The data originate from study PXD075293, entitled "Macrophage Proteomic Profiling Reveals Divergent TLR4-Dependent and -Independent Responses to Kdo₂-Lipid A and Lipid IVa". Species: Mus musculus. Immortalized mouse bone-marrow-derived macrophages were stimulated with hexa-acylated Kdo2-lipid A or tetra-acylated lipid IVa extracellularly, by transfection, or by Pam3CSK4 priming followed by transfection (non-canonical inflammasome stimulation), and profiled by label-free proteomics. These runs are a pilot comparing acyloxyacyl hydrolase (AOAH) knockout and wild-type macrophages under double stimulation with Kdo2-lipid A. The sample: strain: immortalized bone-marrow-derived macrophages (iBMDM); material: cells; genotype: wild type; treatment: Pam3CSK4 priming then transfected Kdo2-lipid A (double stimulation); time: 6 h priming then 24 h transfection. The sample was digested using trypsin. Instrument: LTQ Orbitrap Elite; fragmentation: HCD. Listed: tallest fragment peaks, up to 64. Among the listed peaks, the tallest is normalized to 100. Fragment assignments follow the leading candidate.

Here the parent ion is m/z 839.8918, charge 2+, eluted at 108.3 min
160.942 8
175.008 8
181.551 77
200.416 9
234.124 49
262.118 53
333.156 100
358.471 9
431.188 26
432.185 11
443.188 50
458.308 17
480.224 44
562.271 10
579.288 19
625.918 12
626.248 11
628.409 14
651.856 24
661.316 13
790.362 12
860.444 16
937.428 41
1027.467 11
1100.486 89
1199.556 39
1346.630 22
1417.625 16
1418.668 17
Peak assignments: 661.316 is y6; 790.362 is y7; 937.428 is y8; 1100.486 is y9; 1199.556 is y10; 262.118 is b2; 333.156 is b3; 480.224 is b4; 579.288 is b5; 234.124 is a2
Putative peptide: (+57.02)-GFAFVYFENVDDAK, 0.70
Measured neutral mass: 1677.769 Da